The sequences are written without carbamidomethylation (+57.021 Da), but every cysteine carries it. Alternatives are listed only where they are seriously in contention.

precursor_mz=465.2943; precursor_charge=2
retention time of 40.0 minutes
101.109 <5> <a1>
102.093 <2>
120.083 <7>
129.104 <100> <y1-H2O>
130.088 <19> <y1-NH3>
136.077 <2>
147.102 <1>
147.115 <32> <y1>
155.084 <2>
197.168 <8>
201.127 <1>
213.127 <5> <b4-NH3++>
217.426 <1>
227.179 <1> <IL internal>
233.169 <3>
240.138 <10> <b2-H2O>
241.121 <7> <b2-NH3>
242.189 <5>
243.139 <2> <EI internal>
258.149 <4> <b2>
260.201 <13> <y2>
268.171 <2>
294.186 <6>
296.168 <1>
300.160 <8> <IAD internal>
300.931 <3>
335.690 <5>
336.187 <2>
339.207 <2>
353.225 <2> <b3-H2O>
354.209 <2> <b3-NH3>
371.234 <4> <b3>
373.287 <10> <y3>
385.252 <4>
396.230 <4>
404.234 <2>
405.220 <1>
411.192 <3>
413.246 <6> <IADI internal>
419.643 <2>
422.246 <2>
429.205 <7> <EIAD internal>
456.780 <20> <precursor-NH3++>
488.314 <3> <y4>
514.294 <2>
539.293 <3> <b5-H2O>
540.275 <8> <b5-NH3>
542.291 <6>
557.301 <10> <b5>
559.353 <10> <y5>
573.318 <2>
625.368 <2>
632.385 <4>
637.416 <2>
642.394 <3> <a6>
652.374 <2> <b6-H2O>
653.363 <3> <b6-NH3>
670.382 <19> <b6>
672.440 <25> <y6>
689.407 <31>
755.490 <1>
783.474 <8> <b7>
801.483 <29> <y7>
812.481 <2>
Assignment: KEIADILK
Estimated confidence: near certain, 99%
Alternatives: none found
Elemental formula: C42H76N10O13
Calculated monoisotopic mass: 928.5593 Da
Precursor mass error: +15.8 ppm
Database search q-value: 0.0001
Protein: Small ribosomal subunit protein uS8 (rpsH, A0A1D2LJB2)
Protein positions: 34-41
Species: Brochothrix thermosphacta
Neutral mass: 928.574 Da
Another precursor seems to contribute: KIGPLQFK [z=2] - b2 at 242.189; y2 at 294.186; y3 at 422.246; y5 at 632.385; b6 at 637.416; y6 at 689.407

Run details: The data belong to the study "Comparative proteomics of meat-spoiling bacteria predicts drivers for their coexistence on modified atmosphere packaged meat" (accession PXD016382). Experimental condition: material: bacterial cells; medium: meat simulation medium; time: exponential growth phase. The sample was digested using trypsin. Which instrument and fragmentation? Q Exactive HF-X and HCD.